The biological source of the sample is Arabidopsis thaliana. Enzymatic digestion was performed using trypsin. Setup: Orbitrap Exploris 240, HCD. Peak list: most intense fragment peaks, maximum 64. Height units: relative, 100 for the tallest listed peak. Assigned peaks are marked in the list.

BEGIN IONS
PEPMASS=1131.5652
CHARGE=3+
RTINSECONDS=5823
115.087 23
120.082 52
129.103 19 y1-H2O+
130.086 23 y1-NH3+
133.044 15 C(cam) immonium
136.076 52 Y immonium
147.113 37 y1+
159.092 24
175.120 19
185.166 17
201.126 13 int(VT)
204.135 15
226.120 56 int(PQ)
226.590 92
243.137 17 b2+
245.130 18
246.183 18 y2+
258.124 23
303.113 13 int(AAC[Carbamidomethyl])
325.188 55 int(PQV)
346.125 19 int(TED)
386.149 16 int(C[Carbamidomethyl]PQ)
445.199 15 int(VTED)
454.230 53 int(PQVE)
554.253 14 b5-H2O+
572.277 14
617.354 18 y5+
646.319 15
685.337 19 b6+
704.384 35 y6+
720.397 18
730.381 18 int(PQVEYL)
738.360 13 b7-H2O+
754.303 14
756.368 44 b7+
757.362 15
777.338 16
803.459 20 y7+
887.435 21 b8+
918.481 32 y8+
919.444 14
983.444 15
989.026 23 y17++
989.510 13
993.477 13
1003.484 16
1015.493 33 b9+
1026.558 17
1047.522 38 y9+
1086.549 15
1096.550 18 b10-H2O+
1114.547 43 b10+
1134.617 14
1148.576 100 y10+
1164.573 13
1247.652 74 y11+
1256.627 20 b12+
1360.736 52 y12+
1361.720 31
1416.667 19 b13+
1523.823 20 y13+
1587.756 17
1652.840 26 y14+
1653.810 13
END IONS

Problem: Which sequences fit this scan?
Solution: ELVDDLAMQVAAC[Carbamidomethyl]PQVEYLVTEDVSEEIVK
Chance of being right: 99%

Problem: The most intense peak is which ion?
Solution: mz=1148.576; ion=y10+; description=the last 10 residues (TEDVSEEIVK), charge 1+

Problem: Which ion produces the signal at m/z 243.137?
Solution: m/z: 243.137 | Ion: b2+ | Description: the first 2 residues (EL), charge 1+

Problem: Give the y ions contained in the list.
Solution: y1, y2, y5, y6, y7, y8, y9, y10, y11, y12, y13, y14 and y17.

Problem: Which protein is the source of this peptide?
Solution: Polyprotein of EF-Ts, chloroplastic (PETs, Q9SZD6), residues 607 to 636 (not unique: other genes encoding it, 1).